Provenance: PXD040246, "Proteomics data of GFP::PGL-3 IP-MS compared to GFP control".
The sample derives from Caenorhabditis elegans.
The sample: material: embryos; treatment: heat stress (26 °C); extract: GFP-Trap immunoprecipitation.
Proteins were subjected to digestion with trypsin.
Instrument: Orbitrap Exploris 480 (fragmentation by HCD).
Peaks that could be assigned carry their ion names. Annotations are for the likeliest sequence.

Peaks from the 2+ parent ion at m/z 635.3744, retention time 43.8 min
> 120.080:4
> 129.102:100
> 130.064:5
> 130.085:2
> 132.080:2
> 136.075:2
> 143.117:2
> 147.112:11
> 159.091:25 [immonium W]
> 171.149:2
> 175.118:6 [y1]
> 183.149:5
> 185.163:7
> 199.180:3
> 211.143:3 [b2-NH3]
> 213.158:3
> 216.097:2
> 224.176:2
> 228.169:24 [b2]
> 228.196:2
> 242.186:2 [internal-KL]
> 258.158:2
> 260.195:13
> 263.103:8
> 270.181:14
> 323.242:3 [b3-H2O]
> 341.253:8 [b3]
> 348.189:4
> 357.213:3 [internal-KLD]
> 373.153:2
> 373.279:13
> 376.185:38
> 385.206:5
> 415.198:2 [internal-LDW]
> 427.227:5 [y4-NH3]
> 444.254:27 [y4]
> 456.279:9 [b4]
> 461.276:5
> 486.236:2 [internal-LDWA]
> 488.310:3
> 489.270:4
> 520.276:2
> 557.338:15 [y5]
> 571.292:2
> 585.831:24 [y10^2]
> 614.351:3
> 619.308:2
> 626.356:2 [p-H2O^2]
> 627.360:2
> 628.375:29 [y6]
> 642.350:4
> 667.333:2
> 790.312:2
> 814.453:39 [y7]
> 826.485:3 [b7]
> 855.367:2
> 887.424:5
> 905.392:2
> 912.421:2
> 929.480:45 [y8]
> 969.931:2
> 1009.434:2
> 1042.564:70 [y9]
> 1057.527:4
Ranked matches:
- VKLDWALPTAR (confidence 0.90)
PTMs: none | Error: +8.0 ppm | Share of listed intensity explained: 53% | Backbone bonds with an ion: 8 of 10 | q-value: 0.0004 | From protein: Probable voltage-dependent anion-selective channel (vdac-1, Q21752) | Species: Caenorhabditis elegans | Neutral mass: 1268.734 Da